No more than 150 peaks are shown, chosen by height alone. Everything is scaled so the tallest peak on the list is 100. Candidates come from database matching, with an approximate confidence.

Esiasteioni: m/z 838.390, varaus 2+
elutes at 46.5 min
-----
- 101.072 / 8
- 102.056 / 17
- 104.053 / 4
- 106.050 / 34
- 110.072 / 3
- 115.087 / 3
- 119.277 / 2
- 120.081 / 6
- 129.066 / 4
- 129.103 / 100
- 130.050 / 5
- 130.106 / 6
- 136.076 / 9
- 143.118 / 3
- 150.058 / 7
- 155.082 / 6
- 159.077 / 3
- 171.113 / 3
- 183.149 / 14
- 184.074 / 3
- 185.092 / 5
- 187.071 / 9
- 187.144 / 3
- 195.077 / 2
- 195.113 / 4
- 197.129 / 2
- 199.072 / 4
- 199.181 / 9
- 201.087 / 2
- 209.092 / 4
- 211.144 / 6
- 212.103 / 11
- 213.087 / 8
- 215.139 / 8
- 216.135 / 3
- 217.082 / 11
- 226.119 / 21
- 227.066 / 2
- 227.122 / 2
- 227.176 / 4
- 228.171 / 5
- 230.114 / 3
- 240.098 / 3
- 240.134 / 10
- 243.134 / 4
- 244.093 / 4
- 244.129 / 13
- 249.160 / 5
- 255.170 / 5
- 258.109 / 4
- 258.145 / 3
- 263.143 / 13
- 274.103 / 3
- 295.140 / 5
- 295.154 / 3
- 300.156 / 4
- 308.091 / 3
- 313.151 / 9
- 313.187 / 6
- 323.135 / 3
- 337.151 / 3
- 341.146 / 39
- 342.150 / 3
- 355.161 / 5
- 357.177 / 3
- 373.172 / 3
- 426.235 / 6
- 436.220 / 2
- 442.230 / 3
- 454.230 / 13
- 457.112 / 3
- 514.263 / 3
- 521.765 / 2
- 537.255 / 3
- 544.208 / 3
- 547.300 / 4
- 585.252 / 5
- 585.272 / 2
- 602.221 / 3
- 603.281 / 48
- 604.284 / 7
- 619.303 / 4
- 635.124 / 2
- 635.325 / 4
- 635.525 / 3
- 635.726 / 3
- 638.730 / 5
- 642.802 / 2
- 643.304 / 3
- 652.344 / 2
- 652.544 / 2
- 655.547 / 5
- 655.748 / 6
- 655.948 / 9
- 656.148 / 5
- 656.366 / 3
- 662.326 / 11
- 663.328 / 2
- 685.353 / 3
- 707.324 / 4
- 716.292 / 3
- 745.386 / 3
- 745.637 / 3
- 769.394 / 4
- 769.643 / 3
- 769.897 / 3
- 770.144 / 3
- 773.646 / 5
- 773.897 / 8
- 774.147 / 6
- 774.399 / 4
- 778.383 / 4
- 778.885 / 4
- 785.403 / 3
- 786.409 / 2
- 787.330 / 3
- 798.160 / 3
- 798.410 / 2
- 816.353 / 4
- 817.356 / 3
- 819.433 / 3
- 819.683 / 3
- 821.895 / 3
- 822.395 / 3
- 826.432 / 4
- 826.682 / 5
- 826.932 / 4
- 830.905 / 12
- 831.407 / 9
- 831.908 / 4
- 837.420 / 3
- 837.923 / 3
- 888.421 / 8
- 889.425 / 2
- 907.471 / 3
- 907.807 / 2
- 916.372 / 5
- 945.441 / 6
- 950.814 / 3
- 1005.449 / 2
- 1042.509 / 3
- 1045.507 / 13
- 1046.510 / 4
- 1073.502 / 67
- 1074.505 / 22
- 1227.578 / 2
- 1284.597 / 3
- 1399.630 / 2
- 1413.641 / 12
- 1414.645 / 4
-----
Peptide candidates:
  YLNRDPEGQPGGELM: very likely, 90%
PTMs: none | Calculated monoisotopic mass: 1674.7672 Da | Share of listed intensity explained: 37% | Bonds covered: 10 of 14 | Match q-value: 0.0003 | Residues whose order the peaks leave open: Y1-L2, N3-R4, P6-E7, P10-G11
Fragment ions:
101.072	Imm-Q
102.056	Imm-E
104.053	Imm-M
136.076	Imm-Y
150.058	y1
212.103	internal-PGG
244.093	internal-GGE
249.160	a2
263.143	y2
300.156	internal-GEL
341.146	internal-PGGE
342.150	internal-PGGE iso1
357.177	internal-GGEL
454.230	internal-PGGEL
537.255	b9(2+)
547.300	b4
585.272	y6-18
603.281	y6
604.284	y6 iso1
642.802	b12(2+)
643.304	b12(2+) iso1
662.326	b5
663.328	b5 iso1
707.324	b13(2+)
888.421	b7
889.425	b7 iso1
945.441	b8
1045.507	a9
1046.510	a9 iso1
1073.502	b9
1074.505	b9 iso1
1227.578	b11
1284.597	b12
1399.630	y13
1413.641	b13
1414.645	b13 iso1

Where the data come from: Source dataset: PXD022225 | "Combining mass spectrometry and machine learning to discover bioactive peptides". Sample species: Mus musculus. Experimental condition: material: brain; strain: C57BL/KS; genotype: Lepr db/+; health: lean control; time: age 15 weeks. The spectra come from peptides that were not subjected to protease digestion. Fragmentation type: HCD.